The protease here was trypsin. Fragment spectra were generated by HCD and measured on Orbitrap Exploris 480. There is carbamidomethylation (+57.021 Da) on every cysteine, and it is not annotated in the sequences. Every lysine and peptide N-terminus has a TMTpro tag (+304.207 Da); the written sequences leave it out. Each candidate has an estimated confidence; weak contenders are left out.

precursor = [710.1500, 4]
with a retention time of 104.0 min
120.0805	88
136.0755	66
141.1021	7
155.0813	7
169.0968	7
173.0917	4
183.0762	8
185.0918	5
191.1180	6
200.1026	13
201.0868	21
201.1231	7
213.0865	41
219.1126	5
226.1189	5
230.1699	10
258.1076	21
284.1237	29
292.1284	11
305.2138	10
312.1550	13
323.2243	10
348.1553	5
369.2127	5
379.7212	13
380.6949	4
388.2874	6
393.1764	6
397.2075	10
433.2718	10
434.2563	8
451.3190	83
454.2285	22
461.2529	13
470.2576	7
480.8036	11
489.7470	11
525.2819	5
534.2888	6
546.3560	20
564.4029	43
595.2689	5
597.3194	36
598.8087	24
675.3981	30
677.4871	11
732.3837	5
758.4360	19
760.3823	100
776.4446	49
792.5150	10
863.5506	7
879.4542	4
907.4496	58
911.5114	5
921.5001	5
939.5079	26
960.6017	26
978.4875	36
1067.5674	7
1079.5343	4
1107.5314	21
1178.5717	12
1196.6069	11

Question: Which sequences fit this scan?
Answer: GAIETYQEVASLPDVPADLLK - 0.99

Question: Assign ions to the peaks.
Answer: 136.08 is imm. Y; 284.12 is internal-PAD; 305.21 is whole tag; 312.16 is internal-PDV; 369.21 is internal-ASLP; 393.18 is internal-TYQ; 397.21 is internal-PADL; 433.27 is b2; 451.32 is y1; 480.80 is y6(2+); 546.36 is b3; 564.40 is y2; 595.27 is internal-PDVPAD; 675.40 is b4; 677.49 is y3; 758.44 is b5-H2O; 776.44 is b5; 792.52 is y4; 863.55 is y5; 911.51 is a6; 921.50 is b6-H2O; 939.51 is b6; 960.60 is y6; 1067.57 is b7; 1196.61 is b8